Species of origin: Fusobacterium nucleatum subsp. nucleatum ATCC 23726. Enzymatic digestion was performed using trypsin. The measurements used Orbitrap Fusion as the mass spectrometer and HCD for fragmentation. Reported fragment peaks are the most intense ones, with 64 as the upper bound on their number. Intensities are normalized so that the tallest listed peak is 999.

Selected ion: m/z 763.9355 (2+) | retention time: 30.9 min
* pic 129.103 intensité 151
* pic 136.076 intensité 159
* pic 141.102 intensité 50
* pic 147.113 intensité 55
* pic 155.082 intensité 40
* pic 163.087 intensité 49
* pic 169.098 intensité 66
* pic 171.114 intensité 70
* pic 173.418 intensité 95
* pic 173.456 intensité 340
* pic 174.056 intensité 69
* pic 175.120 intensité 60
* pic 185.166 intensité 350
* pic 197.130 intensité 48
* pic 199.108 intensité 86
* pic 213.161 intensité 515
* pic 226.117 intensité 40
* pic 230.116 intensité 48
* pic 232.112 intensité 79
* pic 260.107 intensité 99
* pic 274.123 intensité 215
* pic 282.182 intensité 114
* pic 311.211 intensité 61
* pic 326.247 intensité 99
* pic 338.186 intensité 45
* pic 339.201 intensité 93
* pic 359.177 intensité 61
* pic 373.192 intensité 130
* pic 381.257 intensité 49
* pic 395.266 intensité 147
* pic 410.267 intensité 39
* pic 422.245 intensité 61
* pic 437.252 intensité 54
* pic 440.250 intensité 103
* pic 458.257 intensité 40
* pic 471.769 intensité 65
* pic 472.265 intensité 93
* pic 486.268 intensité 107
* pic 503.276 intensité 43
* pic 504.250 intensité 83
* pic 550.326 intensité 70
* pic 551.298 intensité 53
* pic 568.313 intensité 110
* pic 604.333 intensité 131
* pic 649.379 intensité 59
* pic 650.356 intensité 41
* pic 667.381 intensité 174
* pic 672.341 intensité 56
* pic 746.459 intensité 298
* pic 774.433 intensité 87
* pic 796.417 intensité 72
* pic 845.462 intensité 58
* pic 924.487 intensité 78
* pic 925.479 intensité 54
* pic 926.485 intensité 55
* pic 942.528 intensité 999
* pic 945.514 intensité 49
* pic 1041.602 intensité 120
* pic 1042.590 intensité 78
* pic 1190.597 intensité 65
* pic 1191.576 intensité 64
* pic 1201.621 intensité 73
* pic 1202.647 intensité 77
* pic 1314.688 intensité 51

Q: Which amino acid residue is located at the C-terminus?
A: Lysine, symbol K.

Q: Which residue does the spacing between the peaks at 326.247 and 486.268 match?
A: A difference of 160.021 is observed; it matches cysteine (C) with carbamidomethylation, residue mass 160.031.

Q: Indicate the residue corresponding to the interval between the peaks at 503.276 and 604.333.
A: The distance between the peaks is 101.057, which fits the residue mass of threonine (T), 101.048.

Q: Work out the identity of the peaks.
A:
942.528	y9
213.161	b2
185.166	a2
129.103	y1-H2O
604.333	y5
373.192	IC(cam)V internal
1041.602	y10
568.313	PAGITQ internal
486.268	b4
440.250	PAGIT internal
326.247	b3
339.201	PAGI internal
774.433	y7
1201.621	y11
471.769	y9 2+
845.462	y8
147.113	y1
1314.688	y12
503.276	y4
226.117	PAG internal

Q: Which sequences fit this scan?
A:
  VIIC(cam)VPAGITQVEK - high